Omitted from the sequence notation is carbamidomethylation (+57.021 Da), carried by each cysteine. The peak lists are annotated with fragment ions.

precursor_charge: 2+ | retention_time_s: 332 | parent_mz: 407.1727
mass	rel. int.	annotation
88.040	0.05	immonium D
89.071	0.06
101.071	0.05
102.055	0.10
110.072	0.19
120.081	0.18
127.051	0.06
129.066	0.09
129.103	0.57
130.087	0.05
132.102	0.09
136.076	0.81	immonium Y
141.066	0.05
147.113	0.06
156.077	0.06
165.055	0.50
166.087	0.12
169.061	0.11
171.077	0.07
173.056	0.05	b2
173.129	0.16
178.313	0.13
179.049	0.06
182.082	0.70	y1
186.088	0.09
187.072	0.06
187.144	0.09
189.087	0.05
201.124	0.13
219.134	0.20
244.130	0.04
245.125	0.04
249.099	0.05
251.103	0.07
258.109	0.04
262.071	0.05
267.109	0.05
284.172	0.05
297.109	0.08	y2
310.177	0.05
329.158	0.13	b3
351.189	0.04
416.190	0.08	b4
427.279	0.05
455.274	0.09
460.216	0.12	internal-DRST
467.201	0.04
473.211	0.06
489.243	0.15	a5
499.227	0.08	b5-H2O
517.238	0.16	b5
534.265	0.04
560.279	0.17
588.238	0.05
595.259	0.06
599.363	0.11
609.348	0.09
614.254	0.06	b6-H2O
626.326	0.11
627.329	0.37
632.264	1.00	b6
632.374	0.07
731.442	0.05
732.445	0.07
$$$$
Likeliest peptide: GDRSTDY (99%)
Chemical formula: C32H48N10O15 | Calculated monoisotopic mass: 812.3301 Da | Precursor mass error: +1.0 ppm | Explained intensity: 39% | Bond coverage: 5 of 6 | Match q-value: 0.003 | Protein match: Lysozyme C (LYZ, P61626) | Location: 66-72 | Organism: Homo sapiens | Measured neutral mass: 812.331 Da

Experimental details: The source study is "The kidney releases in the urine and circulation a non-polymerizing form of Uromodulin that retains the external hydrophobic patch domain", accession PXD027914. Origin (species): Homo sapiens. Recorded for this sample: method: Orbitrap Fusion Lumos, chymotrypsin digest, EThcD. Digestion was done with chymotrypsin. Fragmentation by HCD.